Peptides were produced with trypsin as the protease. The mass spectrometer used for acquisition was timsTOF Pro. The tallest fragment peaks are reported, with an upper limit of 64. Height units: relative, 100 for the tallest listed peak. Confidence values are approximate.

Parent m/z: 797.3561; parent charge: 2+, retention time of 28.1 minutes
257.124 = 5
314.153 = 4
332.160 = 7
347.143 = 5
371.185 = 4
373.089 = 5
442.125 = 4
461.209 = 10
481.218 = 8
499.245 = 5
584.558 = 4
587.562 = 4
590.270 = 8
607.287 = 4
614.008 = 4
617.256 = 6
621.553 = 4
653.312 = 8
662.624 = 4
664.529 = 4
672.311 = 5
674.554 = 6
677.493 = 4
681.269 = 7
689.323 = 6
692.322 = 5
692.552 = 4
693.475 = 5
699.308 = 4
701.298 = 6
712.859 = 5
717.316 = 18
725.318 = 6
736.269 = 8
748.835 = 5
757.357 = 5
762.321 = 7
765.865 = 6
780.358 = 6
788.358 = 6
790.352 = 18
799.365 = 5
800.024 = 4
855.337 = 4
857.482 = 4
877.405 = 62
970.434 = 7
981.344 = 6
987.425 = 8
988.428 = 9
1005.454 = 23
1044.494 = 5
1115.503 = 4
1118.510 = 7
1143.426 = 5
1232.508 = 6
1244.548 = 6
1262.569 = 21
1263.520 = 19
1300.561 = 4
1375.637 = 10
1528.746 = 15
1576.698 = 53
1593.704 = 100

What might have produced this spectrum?
M(+15.99)ALEQQPENENFK
Reliability: high, 99%

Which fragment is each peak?
314.153 -> b3-H2O, 332.160 -> b3, 461.209 -> b4, 699.308 -> b6-H2O, 717.316 -> b6, 780.358 -> y6, 788.358 -> precursor-H2O^2, 877.405 -> y7, 988.428 -> y8-NH3, 1005.454 -> y8, 1115.503 -> y9-H2O, 1244.548 -> y10-H2O, 1262.569 -> y10, 1300.561 -> b11, 1375.637 -> y11